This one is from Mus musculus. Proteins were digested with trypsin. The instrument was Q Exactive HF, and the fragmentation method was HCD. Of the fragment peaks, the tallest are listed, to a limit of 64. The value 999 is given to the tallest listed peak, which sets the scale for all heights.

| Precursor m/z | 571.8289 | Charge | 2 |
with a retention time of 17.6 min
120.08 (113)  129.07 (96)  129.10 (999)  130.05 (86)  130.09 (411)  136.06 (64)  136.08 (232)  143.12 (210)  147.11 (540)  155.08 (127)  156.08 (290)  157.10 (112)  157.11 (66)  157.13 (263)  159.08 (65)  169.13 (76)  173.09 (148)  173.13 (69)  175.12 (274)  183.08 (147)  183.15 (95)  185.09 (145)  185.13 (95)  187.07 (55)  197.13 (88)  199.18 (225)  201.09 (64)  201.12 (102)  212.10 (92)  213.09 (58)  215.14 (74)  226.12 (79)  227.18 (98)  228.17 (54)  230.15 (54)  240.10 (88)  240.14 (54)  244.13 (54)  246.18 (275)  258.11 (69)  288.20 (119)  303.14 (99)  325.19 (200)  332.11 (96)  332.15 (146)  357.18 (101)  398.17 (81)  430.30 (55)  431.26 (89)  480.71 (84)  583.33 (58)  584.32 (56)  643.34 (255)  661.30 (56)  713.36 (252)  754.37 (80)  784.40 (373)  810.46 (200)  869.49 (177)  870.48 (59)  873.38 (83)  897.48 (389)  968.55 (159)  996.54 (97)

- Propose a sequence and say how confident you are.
  RIEANEALVK
Match confidence: almost certain, 99%

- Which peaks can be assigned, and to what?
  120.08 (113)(unknown)  129.07 (96)(unknown)  129.10 (999)(y1-H2O)  130.05 (86)(unknown)  130.09 (411)(y1-NH3)  136.06 (64)(unknown)  136.08 (232)(unknown)  143.12 (210)(unknown)  147.11 (540)(y1)  155.08 (127)(unknown)  156.08 (290)(unknown)  157.10 (112)(unknown)  157.11 (66)(unknown)  157.13 (263)(unknown)  159.08 (65)(unknown)  169.13 (76)(unknown)  173.09 (148)(unknown)  173.13 (69)(unknown)  175.12 (274)(unknown)  183.08 (147)(unknown)  183.15 (95)(unknown)  185.09 (145)(unknown)  185.13 (95)(unknown)  187.07 (55)(unknown)  197.13 (88)(unknown)  199.18 (225)(unknown)  201.09 (64)(unknown)  201.12 (102)(unknown)  212.10 (92)(unknown)  213.09 (58)(unknown)  215.14 (74)(unknown)  226.12 (79)(unknown)  227.18 (98)(unknown)  228.17 (54)(y2-H2O)  230.15 (54)(unknown)  240.10 (88)(unknown)  240.14 (54)(unknown)  244.13 (54)(unknown)  246.18 (275)(y2)  258.11 (69)(unknown)  288.20 (119)(unknown)  303.14 (99)(unknown)  325.19 (200)(unknown)  332.11 (96)(unknown)  332.15 (146)(unknown)  357.18 (101)(b6^2+)  398.17 (81)(unknown)  430.30 (55)(y4)  431.26 (89)(unknown)  480.71 (84)(unknown)  583.33 (58)(unknown)  584.32 (56)(b5)  643.34 (255)(unknown)  661.30 (56)(unknown)  713.36 (252)(b6)  754.37 (80)(unknown)  784.40 (373)(b7)  810.46 (200)(unknown)  869.49 (177)(unknown)  870.48 (59)(unknown)  873.38 (83)(unknown)  897.48 (389)(b8)  968.55 (159)(y9-H2O)  996.54 (97)(b9)

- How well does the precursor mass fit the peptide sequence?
  By calculation the m/z is 571.8300, which means an error of -2.0 ppm.

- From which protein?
  ATP synthase F(1) complex subunit delta, mitochondrial (Atp5f1d, Q9D3D9), residues 156 to 165.

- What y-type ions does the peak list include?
  y1, y2 and y4.

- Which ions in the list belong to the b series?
  b5, b6, b7, b8 and b9.